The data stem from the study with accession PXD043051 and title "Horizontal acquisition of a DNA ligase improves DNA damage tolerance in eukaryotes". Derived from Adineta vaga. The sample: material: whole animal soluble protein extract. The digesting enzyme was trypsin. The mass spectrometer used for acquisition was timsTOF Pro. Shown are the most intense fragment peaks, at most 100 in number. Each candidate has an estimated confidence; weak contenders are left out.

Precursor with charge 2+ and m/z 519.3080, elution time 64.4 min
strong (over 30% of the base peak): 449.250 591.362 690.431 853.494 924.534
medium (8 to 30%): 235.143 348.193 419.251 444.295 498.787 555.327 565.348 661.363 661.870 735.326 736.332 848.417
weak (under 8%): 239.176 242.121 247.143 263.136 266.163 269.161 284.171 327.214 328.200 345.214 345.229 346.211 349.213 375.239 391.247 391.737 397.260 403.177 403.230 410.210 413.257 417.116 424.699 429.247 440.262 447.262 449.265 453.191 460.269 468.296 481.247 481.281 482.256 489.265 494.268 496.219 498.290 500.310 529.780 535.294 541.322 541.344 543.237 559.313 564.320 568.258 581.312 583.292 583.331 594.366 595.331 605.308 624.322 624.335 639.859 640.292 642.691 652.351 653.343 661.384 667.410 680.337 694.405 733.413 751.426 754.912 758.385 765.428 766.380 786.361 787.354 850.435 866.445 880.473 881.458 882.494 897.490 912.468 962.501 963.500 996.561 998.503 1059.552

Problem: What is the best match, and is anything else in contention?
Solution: LAYVFVIGR [high, 99%]

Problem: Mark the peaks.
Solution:
int VF 247.143
y_3-H2O 327.214
y_3-NH3 328.200
y_3 345.229
b_3 348.193
int YVF 410.210
b_4-H2O 429.247
y_4 444.295
b_4 447.262
int AYVF 481.247
y_5 591.362
y_6 690.431
y_7 853.494
y_8 924.534
Likely interfering peptide: TRRPSLADVIPDWPALHK (4+), giving y_2 284.171, y_3 397.260, y_4 468.296, y_5 565.348, y_6 751.426, b_8 897.490, b_9 996.561